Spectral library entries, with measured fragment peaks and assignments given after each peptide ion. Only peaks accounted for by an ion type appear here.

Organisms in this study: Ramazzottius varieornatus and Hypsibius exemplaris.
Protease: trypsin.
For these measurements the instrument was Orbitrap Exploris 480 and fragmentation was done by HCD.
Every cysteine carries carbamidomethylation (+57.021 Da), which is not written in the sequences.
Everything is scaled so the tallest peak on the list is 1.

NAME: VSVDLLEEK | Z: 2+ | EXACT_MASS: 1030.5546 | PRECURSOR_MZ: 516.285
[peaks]
129.10=0.062 "y1-H2O+"
130.09=0.044 "y1-NH3+"
147.11=0.089 "y1+"
159.11=0.737 "a2+"
169.10=0.088 "b2-H2O+"
187.11=0.564 "b2+"
199.18=0.015 "int LL-CO"
201.12=0.058 "int DL-CO"
215.10=0.054 "int VD"
227.18=0.025 "int LL"
229.12=0.081 "int DL"
243.13=0.052 "int LE"
258.14=0.124 "y2-H2O+"
259.09=0.023 "int EE"
268.17=0.089 "b3-H2O+"
276.16=0.211 "y2+"
302.13=0.153 "int SVD"
328.19=0.105 "int VDL"
342.20=0.082 "int DLL"
354.16=0.013 "int LEE-H2O"
356.22=0.028 "int LLE"
372.18=0.036 "int LEE"
387.18=0.185 "y3-H2O+"
401.20=0.040 "b4+"
405.20=0.203 "y3+"
415.22=0.094 "int SVDL"
441.27=0.019 "int VDLL"
471.25=0.065 "int DLLE"
518.28=0.220 "y4+"
613.36=0.015 "y5-H2O+"
631.37=0.342 "y5+"
728.38=0.023 "y6-H2O+"
746.39=0.742 "y6+"
827.45=0.023 "y7-H2O+"
845.46=0.733 "y7+"
914.49=0.069 "y8-H2O+"
932.49=1.000 "y8+"
Posterior probability: 99%

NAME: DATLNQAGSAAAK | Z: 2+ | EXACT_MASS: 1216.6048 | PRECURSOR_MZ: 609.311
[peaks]
129.10=0.054 "y1-H2O+"
130.09=0.041 "y1-NH3+"
147.11=0.097 "y1+"
159.08=0.283 "a2+"
173.09=0.019 "int AT"
187.07=0.328 "b2+"
187.14=0.247 "int TL-CO"
197.13=0.024 "int TL-H2O"
200.14=0.027 "y2-H2O+"
215.14=0.093 "int TL"
218.15=0.130 "y2+"
228.13=0.041 "int LN"
243.11=0.093 "int NQ"
260.12=0.065 "a3+"
270.11=0.490 "b3-H2O+"
287.13=0.034 "int AGSA"
288.12=0.519 "b3+"
289.19=0.116 "y3+"
311.17=0.022 "int TLN-H2O"
329.18=0.036 "int TLN"
356.20=0.031 "int LNQ"
360.23=0.084 "y4+"
373.21=0.020 "a4+"
383.19=0.156 "b4-H2O+"
400.70=0.018 "y9-NH3++"
401.20=0.043 "b4+"
409.21=0.043 "y9++"
447.26=0.067 "y5+"
457.24=0.031 "y10-NH3++"
465.75=0.015 "y10++"
497.24=0.029 "b5-H2O+"
498.22=0.034 "b5-NH3+"
504.28=0.388 "y6+"
507.28=0.034 "y11-H2O++"
507.77=0.031 "y11-NH3++"
515.25=0.032 "b5+"
575.32=0.508 "y7+"
600.80=0.015 "precursor-NH3++"
625.30=0.026 "b6-H2O+"
626.28=0.030 "b6-NH3+"
643.31=0.028 "b6+"
685.36=0.043 "y8-H2O+"
686.35=0.157 "y8-NH3+"
696.33=0.024 "b7-H2O+"
697.31=0.025 "b7-NH3+"
703.37=0.315 "y8+"
714.35=0.018 "b7+"
799.41=0.020 "y9-H2O+"
800.39=0.162 "y9-NH3+"
817.42=1.000 "y9+"
913.48=0.073 "y10-NH3+"
930.50=0.333 "y10+"
1014.53=0.024 "y11-NH3+"
1031.55=0.091 "y11+"
Posterior probability: 99%